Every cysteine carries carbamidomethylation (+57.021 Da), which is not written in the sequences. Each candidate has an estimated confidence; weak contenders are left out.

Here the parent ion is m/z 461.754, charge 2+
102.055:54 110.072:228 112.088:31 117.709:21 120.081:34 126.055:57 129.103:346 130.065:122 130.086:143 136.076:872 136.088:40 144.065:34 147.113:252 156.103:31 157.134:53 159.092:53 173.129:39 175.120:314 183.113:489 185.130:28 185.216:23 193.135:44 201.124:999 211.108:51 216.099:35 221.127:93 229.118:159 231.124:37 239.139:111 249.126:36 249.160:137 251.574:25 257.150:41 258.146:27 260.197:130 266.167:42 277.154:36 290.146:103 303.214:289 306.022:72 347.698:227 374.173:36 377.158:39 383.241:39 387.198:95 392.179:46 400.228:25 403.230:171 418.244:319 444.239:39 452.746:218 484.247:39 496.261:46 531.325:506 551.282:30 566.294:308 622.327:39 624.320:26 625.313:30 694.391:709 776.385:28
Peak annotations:
- 147.113: y1
- 303.214: y2
- 418.244: y3
- 531.325: y4
- 266.167: y4^2
- 694.391: y5
- 347.698: y5^2
- 229.118: b2
- 392.179: b3
- 776.385: b6
- 129.103: y1-H2O
- 130.086: y1-NH3
- 400.228: y3-H2O
- 211.108: b2-H2O
- 374.173: b3-H2O
- 102.055: a1
- 201.124: a2
- 452.746: precursor-H2O^2
- 249.160: YL-CO internal
- 277.154: YL internal
- 112.088: Imm-R-NH3
- 136.076: Imm-Y
Peptide: EVYLDRK
Match confidence: fairly high
Molecular formula: C41H67N11O13 | Theoretical neutral mass: 921.4920 Da | Backbone bonds with an ion: 5 of 6 | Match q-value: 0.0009 | Protein's organism: Homo sapiens | Order not fixed by the main ion series: E1-V2

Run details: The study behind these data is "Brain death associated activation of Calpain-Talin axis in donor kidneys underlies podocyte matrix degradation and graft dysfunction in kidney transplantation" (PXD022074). Sample from Homo sapiens. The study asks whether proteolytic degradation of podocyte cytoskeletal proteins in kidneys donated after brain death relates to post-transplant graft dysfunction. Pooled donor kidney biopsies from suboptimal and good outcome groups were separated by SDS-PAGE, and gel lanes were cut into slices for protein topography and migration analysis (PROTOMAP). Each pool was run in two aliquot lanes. Conditions of this sample: run type: fraction series; material: kidney cortex biopsy, pooled; fraction: gel slice 11. Digestion was done with trypsin. Source instrument: Q Exactive HF.